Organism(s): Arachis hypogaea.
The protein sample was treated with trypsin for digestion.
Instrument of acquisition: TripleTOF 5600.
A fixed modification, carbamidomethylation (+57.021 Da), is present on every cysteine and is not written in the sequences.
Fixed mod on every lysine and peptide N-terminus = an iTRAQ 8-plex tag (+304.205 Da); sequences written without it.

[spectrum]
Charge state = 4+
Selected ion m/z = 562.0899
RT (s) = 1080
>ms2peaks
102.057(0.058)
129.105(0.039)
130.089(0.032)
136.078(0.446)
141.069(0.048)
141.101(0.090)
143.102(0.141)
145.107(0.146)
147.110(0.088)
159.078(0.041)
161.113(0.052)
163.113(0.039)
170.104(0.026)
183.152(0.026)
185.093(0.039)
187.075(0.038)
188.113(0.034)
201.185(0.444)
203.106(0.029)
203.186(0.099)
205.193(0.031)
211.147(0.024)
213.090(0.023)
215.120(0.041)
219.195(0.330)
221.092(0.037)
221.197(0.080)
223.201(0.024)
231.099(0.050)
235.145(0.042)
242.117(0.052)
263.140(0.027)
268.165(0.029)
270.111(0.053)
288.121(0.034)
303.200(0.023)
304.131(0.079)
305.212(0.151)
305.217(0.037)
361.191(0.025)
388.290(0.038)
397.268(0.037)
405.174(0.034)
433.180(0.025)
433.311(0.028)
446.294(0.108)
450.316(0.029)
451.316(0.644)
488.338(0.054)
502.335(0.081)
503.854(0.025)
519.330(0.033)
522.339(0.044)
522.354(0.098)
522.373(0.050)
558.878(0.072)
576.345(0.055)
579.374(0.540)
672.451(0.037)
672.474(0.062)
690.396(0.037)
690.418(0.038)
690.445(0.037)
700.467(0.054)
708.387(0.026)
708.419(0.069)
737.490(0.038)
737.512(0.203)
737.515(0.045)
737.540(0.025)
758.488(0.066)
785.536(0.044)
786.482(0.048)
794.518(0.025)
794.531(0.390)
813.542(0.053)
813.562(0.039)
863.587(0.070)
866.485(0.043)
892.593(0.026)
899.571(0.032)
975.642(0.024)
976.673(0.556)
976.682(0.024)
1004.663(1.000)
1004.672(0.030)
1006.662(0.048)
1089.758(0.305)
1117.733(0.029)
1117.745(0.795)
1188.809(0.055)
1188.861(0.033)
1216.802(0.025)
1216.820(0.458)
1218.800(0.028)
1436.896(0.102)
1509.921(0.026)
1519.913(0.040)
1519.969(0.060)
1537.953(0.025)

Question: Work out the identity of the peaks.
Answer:
451.316  y1
522.354  y2
579.374  y3
708.419  y4
866.485  y6
737.512  b1
794.531  b2
446.294  b3 2+
1004.672  b4
1117.745  b5
1216.820  b6
690.445  b7 2+
1436.896  b8
1537.953  b9
863.587  a3
976.673  a4
1089.758  a5
159.078  internal GT
221.092  internal YG
231.099  internal TE
235.145  internal VY-CO
263.140  internal VY
268.165  internal GPL
136.078  immonium Y
305.212  intact tag

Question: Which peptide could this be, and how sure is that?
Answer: {"KGPLIVYGTEGAK": "99%"}

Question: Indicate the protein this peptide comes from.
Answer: 60S ribosomal protein L4/L1 (A0A075BIU4), residues 210 to 222 (other genes whose proteins hold it: 5).

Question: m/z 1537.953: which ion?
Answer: At m/z 1537.953 the ion is b9, which denotes the first 9 residues (KGPLIVYGT), charge 1+.